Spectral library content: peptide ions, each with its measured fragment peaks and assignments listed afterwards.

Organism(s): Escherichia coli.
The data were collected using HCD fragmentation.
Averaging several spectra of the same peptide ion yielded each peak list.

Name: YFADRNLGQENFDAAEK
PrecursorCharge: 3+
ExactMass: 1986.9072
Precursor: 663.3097
data:
  101.071: 147  # imm Q
  120.081: 192  # imm F
  129.102: 257  # y1-H2O
  130.086: 89  # y1-NH3
  136.076: 832  # imm Y
  145.097: 270
  147.113: 125  # y1
  173.092: 361
  189.123: 154
  200.139: 76
  211.144: 85
  228.135: 249
  247.111: 70
  252.109: 130
  256.129: 88
  258.144: 92  # y2-H2O
  274.139: 121
  276.155: 111  # y2
  279.134: 842
  283.144: 457  # a2
  285.156: 438  # internal NLG
  311.138: 98  # b2
  327.166: 103
  338.219: 105
  339.200: 280
  340.206: 336
  356.229: 263
  357.232: 294
  366.214: 328
  367.217: 451
  368.201: 81
  384.224: 768
  385.227: 1000
  418.231: 94  # y4
  447.263: 71
  526.758: 198
  533.257: 76  # y5
  559.298: 92
  568.305: 72
  645.343: 438
  654.328: 70
  686.287: 80
  689.387: 102
  794.368: 94  # y7
  817.449: 112
  818.434: 76
  830.886: 91  # y15-NH3^2
  835.453: 68
  839.395: 417  # y15^2
  849.354: 163
  867.417: 107
  871.463: 234
  912.929: 134  # y16^2
  923.410: 71  # y8
  928.476: 72
  945.511: 115
  946.499: 94
  962.438: 79
  1016.541: 81
  1018.509: 81
  1030.483: 122
  1052.507: 148
  1053.529: 67
  1117.575: 115
Chance of being right: 0.99